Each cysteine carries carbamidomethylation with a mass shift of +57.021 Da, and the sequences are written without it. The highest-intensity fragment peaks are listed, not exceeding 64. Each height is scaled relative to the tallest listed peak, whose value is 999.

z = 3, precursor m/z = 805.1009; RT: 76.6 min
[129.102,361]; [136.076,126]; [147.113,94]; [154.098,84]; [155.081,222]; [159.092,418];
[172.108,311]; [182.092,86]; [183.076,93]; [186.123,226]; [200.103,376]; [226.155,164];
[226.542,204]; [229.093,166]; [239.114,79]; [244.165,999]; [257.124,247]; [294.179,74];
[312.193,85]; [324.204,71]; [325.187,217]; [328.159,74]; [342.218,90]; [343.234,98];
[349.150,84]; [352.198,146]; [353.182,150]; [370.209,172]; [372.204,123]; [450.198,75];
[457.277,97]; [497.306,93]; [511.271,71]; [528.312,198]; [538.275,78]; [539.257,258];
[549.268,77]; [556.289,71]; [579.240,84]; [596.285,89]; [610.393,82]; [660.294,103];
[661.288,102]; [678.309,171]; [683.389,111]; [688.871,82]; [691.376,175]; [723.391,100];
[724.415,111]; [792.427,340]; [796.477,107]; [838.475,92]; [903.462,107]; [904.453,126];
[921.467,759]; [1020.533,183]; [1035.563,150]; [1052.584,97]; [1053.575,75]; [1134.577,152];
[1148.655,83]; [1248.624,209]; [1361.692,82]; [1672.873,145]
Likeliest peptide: QAGLWGKPTLINNVETYANVPK (99%)
Modified residues: none
Monoisotopic mass: 2412.2801 Da
Intensity explained: 78%
Bonds covered: 17 of 21
Taxon: Fervidobacterium pennivorans
Measured neutral mass: 2412.281 Da
Peptide ends: one end was not made by the enzyme
Fragment ions: y1-H2O 129.10; immonium Y 136.08; y1 147.11; immonium W 159.09; a2 172.11; b2-H2O 182.09; b2-NH3 183.08; int. GK 186.12; b2 200.10; y2-H2O 226.16; int. NN 229.09; b3-H2O 239.11; y2 244.17; b3 257.12; int. PTL-H2O 294.18; int. PTL 312.19; int. NNV 328.16; y3 343.23; int. YAN 349.15; b4-H2O 352.20; b4-NH3 353.18; b4 370.21; int. WGK 372.20; int. TYAN 450.20; y4 457.28; y5 528.31; b5-H2O 538.28; b5-NH3 539.26; b5 556.29; b6-NH3 596.29; b13-NH3^2 688.87; y6 691.38; b7-H2O 723.39; y7 792.43; y8-H2O 903.46; y8 921.47; y9 1020.53; b10-NH3 1035.56; b10 1052.58; y10 1134.58; b11-NH3 1148.66; y11 1248.62; y12 1361.69; y15 1672.87

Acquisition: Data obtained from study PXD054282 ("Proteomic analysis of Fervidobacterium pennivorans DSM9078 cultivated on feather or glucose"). This one is from Fervidobacterium pennivorans DSM 9078. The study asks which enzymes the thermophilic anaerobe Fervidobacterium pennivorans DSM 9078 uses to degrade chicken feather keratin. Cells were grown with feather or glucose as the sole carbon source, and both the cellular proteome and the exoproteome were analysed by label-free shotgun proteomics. Recorded for this sample: strain: DSM 9078; genome: CP003260. The peptides come from proteins digested with trypsin. Instrument of acquisition: Orbitrap Exploris 480.